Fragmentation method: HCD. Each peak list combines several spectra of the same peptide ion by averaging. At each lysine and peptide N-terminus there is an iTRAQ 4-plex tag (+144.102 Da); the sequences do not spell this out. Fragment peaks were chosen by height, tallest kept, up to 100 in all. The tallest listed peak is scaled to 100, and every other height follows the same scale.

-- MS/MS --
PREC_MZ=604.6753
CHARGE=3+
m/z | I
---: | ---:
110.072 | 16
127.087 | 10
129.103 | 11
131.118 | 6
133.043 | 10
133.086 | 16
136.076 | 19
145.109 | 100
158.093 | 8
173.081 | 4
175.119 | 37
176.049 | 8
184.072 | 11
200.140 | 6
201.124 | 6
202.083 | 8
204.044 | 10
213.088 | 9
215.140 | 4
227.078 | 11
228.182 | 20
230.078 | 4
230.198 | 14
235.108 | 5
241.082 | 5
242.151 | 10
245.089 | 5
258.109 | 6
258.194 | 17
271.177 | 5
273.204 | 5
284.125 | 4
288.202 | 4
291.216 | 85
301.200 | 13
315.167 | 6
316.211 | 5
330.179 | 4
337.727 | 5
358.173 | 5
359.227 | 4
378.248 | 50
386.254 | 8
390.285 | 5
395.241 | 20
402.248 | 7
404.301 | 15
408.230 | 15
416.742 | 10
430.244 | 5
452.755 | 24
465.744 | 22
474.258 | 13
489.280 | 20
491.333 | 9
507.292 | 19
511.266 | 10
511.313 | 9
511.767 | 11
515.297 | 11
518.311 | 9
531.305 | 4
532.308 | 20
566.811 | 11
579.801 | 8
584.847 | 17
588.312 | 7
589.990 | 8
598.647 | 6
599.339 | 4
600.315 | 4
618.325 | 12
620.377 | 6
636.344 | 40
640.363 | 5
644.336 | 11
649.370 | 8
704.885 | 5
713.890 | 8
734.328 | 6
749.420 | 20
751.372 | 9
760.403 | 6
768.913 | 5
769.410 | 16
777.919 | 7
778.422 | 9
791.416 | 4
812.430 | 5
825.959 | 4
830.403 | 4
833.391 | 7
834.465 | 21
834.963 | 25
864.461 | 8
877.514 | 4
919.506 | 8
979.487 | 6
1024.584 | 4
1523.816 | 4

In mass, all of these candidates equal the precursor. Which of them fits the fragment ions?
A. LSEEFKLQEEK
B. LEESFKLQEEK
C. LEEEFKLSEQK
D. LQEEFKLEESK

Option D. b and y ions matched in the spectrum: 4 for A, 3 for B, 3 for C and 15 for D.

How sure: very high, 99%
Peak annotations: 145.109: cleaved tag; 230.198: a(1)+; 258.194: b(1)+; 273.204: y(1)-H2O+; 291.216: y(1)+; 378.248: y(2)+; 386.254: b(2)+; 489.280: y(3)-H2O+; 507.292: y(3)+; 511.313: y(6)++; 515.297: b(3)+; 532.308: b(6)++; 584.847: y(7)++; 618.325: y(4)-H2O+; 640.363: y(8)-H2O++; 644.336: b(4)+; 649.370: y(8)++; 704.885: y(9)-H2O++; 713.890: y(9)++; 749.420: y(5)+; 768.913: y(10)-H2O++; 769.410: y(10)-NH3++; 777.919: y(10)++; 778.422: y(10)++ M+1; 791.416: b(5)+